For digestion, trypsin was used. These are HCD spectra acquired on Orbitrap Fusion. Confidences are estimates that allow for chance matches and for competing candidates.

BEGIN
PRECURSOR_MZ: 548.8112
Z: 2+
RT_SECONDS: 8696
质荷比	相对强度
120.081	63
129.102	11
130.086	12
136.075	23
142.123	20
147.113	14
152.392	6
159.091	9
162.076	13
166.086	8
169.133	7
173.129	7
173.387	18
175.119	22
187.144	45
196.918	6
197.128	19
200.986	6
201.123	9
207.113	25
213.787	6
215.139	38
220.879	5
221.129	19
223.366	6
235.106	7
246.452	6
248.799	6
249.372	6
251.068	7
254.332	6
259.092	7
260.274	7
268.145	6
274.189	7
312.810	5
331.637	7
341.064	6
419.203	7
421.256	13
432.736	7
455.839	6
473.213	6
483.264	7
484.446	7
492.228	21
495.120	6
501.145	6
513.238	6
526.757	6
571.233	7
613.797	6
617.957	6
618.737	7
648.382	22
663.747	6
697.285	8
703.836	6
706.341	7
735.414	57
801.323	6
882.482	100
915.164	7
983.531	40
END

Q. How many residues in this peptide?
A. Length: 9 residues.

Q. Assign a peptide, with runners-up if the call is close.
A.
1. ITFSNLFVR (0.99)

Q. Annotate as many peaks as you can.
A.
120.081  immonium F
175.119  y1+
187.144  a2+
197.128  b2-H2O+
207.113  int FS-CO
215.139  b2+
235.106  int FS
274.189  y2+
421.256  y3+
432.736  y7-H2O++
483.264  y8-H2O++
648.382  y5+
735.414  y6+
882.482  y7+
983.531  y8+